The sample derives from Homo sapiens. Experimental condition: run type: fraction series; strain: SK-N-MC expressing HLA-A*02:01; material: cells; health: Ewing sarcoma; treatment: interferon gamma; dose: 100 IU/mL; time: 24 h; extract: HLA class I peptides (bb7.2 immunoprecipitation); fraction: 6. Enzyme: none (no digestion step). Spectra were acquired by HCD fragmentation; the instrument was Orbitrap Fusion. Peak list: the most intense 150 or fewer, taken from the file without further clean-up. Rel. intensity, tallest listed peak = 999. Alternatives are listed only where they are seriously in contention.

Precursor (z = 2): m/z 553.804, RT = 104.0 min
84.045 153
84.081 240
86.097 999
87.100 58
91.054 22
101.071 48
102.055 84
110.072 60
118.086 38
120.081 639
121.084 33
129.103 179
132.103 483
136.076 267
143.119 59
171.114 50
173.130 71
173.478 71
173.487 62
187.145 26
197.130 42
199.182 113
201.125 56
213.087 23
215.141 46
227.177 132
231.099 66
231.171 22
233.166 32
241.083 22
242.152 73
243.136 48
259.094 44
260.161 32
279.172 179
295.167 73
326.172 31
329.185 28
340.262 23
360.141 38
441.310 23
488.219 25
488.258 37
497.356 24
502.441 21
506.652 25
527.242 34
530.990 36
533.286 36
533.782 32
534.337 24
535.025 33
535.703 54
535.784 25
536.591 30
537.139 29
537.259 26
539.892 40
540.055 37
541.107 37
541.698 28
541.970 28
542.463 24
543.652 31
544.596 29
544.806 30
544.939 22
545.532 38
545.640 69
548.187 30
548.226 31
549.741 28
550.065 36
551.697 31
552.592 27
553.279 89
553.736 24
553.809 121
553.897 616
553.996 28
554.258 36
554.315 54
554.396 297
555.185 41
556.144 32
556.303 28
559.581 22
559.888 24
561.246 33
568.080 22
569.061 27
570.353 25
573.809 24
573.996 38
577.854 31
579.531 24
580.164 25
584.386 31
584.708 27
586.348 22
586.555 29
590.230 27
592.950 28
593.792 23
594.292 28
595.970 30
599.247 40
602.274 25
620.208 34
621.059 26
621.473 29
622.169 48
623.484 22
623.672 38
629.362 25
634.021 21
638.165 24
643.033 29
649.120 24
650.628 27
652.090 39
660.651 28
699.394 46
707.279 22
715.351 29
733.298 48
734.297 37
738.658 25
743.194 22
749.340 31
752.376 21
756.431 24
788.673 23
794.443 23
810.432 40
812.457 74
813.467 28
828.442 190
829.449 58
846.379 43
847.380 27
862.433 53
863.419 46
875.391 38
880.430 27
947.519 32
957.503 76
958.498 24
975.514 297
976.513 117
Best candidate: LLLTEEEFL
Confidence: 0.99
Formula: C52H83N9O17 | Calculated mass: 1105.5907 Da | Bonds covered: 7 of 8 | Protein: 45 kDa calcium-binding protein (SDF4, Q9BRK5) | Residues: 214-222 | Species: Homo sapiens | Order not shown by the fragments: none
Fragment assignments:
86.097 L/I immonium
120.081 F immonium
132.103 y(1)
975.514 b(8)
828.442 b(7)
279.172 y(2)
84.045 E-H2O immonium
227.177 b(2)
553.809 precursor(2+)
976.513 b(8)+i
199.182 a(2)
102.055 E immonium
957.503 b(8)-H2O
231.099 internal-TE
87.100 L/I immonium+i
829.449 b(7)+i
862.433 y(7)-H2O
215.141 internal-LT
699.394 b(6)
259.094 internal-EE
197.130 internal-LT-H2O
810.432 b(7)-H2O
360.141 internal-TEE
121.084 F immonium+i
947.519 a(8)
749.340 y(6)-H2O
544.806 precursor-H2O(2+)
880.430 y(7)
187.145 internal-LT-CO
537.259 y(4)
570.353 b(5)
958.498 b(8)-H2O+i
213.087 internal-TE-H2O
441.310 b(4)
340.262 b(3)
241.083 internal-EE-H2O